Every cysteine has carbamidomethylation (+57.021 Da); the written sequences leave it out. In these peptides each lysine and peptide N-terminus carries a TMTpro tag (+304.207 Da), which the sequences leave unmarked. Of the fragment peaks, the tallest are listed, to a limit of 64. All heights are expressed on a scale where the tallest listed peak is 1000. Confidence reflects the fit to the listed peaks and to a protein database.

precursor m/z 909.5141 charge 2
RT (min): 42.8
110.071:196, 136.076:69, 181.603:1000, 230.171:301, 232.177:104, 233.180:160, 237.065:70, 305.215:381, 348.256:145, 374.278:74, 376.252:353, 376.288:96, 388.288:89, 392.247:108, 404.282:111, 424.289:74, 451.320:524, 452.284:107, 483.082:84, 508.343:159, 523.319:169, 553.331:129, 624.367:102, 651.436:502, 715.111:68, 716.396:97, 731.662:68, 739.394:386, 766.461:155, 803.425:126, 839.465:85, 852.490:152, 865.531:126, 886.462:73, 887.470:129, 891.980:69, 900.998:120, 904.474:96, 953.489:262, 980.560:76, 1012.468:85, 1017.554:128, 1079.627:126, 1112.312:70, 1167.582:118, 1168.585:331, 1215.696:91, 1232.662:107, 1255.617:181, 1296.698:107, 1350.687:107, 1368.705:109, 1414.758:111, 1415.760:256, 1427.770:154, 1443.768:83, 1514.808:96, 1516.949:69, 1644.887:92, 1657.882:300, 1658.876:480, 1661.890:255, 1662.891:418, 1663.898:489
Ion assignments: {"tag ion": 305.215, "a1": 348.256, "b1": 376.252, "y1": 451.320, "b2": 523.319, "b3": 624.367, "y3": 651.436, "b4": 739.394, "y4": 766.461, "y5": 865.531, "parent-NH3++": 900.998, "b6": 953.489, "y6": 980.560, "y7": 1079.627, "b8": 1167.582}
Top candidate: AFTDVDVDSIK
Reliability: secure
Calculated monoisotopic mass: 1817.0068 Da
Matched intensity: 31%
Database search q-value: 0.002
Precursor neutral mass: 1817.014 Da
Termini: one end was not made by the enzyme
Order not fixed by the main ion series: S9-I10

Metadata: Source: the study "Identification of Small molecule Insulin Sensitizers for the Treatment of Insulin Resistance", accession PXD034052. The sample material stems from Mus musculus. Recorded for this sample: multiplex: pooled TMTpro-16plex channels of mixed experimental conditions. The protease here was trypsin. Instrument: Orbitrap Eclipse, HCD.